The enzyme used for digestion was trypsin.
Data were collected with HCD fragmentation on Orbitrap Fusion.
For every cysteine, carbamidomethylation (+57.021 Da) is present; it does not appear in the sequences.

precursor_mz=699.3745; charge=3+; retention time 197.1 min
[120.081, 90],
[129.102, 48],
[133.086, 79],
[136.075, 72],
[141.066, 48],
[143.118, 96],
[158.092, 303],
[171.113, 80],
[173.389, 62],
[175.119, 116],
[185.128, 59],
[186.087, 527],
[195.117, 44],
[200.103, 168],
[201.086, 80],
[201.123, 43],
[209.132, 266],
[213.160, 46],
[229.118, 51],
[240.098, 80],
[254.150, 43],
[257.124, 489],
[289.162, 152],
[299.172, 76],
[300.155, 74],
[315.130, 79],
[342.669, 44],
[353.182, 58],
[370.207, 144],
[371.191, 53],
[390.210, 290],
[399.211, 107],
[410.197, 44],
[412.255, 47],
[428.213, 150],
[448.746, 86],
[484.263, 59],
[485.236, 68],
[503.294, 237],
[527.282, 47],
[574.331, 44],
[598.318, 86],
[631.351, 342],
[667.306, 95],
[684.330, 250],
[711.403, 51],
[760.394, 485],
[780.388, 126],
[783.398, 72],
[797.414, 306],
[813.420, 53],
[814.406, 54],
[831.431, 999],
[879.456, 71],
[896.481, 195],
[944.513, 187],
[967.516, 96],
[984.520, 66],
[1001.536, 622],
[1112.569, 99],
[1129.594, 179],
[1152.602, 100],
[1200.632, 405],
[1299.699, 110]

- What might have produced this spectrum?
  NAALDAQLVAQGIAEQLTNR
Probability correct: 99%
Lower-ranked matches: n/a

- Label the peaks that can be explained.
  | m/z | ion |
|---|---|
| 143.118 | internal VA-CO |
| 158.092 | a2 |
| 171.113 | internal VA |
| 175.119 | y1 |
| 185.128 | internal AL |
| 186.087 | b2 |
| 200.103 | internal AQ |
| 201.086 | internal AE |
| 201.123 | internal LD-CO |
| 213.160 | internal LV |
| 229.118 | internal LD |
| 240.098 | b3-NH3 |
| 257.124 | b3 |
| 289.162 | y2 |
| 299.172 | internal VAQ |
| 300.155 | internal ALD |
| 315.130 | internal DAQ |
| 353.182 | b4-NH3 |
| 370.207 | b4 |
| 371.191 | internal EQL |
| 390.210 | y3 |
| 412.255 | internal AQLV |
| 428.213 | internal LDAQ |
| 485.236 | b5 |
| 503.294 | y4 |
| 631.351 | y5 |
| 667.306 | b7-NH3 |
| 684.330 | b7 |
| 760.394 | y6 |
| 780.388 | b8-NH3 |
| 797.414 | b8 |
| 813.420 | y7-H2O |
| 814.406 | y7-NH3 |
| 831.431 | y7 |
| 879.456 | b9-NH3 |
| 896.481 | b9 |
| 944.513 | y8 |
| 967.516 | b10 |
| 1001.536 | y9 |
| 1112.569 | y10-NH3 |
| 1129.594 | y10 |
| 1152.602 | b12 |
| 1200.632 | y11 |
| 1299.699 | y12 |